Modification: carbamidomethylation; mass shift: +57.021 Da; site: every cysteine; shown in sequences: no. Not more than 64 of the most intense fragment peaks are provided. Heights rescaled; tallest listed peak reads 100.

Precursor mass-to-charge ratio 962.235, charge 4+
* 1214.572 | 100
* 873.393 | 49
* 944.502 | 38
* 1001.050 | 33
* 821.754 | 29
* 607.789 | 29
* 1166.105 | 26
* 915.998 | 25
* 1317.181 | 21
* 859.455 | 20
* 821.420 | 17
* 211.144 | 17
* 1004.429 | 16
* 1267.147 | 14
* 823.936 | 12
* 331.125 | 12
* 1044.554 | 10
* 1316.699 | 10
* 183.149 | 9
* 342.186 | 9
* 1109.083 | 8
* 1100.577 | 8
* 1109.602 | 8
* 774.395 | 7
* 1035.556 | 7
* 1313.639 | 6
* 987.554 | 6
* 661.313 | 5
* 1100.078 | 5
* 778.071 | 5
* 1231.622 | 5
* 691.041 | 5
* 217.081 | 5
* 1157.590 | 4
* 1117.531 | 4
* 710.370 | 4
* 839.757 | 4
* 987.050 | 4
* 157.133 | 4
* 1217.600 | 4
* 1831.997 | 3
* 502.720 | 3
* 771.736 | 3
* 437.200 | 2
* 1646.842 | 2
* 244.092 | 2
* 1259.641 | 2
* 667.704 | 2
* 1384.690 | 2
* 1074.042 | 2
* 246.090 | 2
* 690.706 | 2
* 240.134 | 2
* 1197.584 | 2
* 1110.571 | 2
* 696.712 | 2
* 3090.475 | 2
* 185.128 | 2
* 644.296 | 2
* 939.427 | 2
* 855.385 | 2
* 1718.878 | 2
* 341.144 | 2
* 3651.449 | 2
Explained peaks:
  661.313 y(5)
  873.393 y(7)
  437.200 y(7)++
  1004.429 y(8)
  502.720 y(8)++
  1117.531 y(9)
  1214.572 y(10)
  607.789 y(10)++
  1313.639 y(11)
  1384.690 y(12)
  710.370 b(11)++
  774.395 b(12)++
  823.936 b(13)++
  859.455 b(14)++
  915.998 b(15)++
  944.502 b(16)++
  1001.050 b(17)++
  667.704 b(17)+++
  1044.554 b(18)++
  696.712 b(18)+++
  1109.083 b(19)++
  1166.105 b(20)++
  1231.622 b(21)++
  821.420 b(21)+++
  1267.147 b(22)++
  1316.699 b(23)++
  644.296 y(5)-NH3
  855.385 y(7)-H2O
  1035.556 b(18)-H2O++
  1100.078 b(19)-H2O++
  1100.577 b(19)-NH3++
  1157.590 b(20)-NH3++
  157.133 internal AL-CO
  183.149 internal PL-CO
  185.128 internal AL
  211.144 internal PL
  217.081 internal SE
  244.092 internal EN
  246.090 internal NM
  341.144 internal PDQ
  821.754 b(21)+++ isotope
Candidates: {"(carb)-LKEEITQRHIQQVALGISENMAVPLMPDQQEEK": "good, 90%"}
Modifications: carbamylation on the N-terminus
Calculated mass: 3844.9452 Da
Taxon: Homo sapiens

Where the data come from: Sample: Homo sapiens. The spectra were recorded with HCD fragmentation.